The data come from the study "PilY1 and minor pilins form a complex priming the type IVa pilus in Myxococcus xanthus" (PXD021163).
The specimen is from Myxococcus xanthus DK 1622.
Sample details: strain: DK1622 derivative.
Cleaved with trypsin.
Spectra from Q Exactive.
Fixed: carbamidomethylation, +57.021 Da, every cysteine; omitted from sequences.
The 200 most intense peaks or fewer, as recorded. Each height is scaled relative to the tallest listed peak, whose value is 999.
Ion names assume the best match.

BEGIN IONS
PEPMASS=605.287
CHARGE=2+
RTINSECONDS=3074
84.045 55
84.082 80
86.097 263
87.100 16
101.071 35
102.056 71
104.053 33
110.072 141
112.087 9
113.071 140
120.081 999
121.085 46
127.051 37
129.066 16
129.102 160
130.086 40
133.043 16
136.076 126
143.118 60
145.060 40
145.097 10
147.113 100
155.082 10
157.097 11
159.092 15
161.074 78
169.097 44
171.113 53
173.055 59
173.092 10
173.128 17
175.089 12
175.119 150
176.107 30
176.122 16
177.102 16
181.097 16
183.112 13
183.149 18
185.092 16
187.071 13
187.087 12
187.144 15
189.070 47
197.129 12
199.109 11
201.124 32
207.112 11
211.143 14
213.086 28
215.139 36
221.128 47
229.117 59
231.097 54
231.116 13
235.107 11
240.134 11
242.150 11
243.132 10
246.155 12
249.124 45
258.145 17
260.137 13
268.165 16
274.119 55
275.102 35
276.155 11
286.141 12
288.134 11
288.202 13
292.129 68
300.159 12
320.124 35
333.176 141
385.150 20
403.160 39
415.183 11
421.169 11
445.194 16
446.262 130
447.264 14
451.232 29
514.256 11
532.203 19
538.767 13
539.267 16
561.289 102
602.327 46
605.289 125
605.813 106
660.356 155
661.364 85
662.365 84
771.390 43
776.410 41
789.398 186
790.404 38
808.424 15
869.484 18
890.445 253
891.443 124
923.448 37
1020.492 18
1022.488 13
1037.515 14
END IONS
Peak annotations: y1 +K at 147.113 | y2 +E at 276.155 | y3 +G at 333.176 | y4 +L at 446.262 | y5 +D at 561.289 | y6 +V at 660.356 | y7 +E at 789.398 | y8 +T at 890.445 | y9 +F at 1037.515 | b2 +DG at 173.055 | b3 +F at 320.124 | b4 +T at 421.169 | y1-H2O at 129.102 | y1-NH3 at 130.086 | y2-H2O at 258.145 | y7-H2O at 771.390 | y9-NH3 at 1020.492 | y10-H2O²⁺ at 538.767 | b4-H2O at 403.160 | b5-H2O at 532.203 | a2 at 145.060 | a3 at 292.129 | p²⁺ at 605.289 | int LG-CO at 143.118 | int LG at 171.113 | int GE at 187.071 | int EV-CO at 201.124 | int TE-H2O at 213.086 | int FT-CO at 221.128 | int EV at 229.117 | int TE at 231.097 | int FT at 249.124 | int DLG at 286.141 | int DLGE at 415.183 | int TEVD at 445.194 | E-H2O immonium at 84.045 | K-NH3 immonium at 84.082 | L/I immonium at 86.097 | E immonium at 102.056 | F immonium at 120.081 | L/I immonium M+1 at 87.100 | F immonium M+1 at 121.085 | y4 M+1 at 447.264 | y10-H2O²⁺ M+1 at 539.267 | y6 M+1 at 661.364 | y7 M+1 at 790.404 | y8 M+1 at 891.443
Best hit: DGFTEVDLGEK
Assignment confidence: 99%
Alternatives: -
Formula: C52H80N12O21
Theoretical neutral mass: 1208.5561 Da
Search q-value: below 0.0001
Protein: Tryptophan halogenase (MXAN_1285, Q1DCT1)
Residues: 165-175
Organism: Myxococcus xanthus
Measured neutral mass: 1208.559 Da
Order taken from the database: D1-G2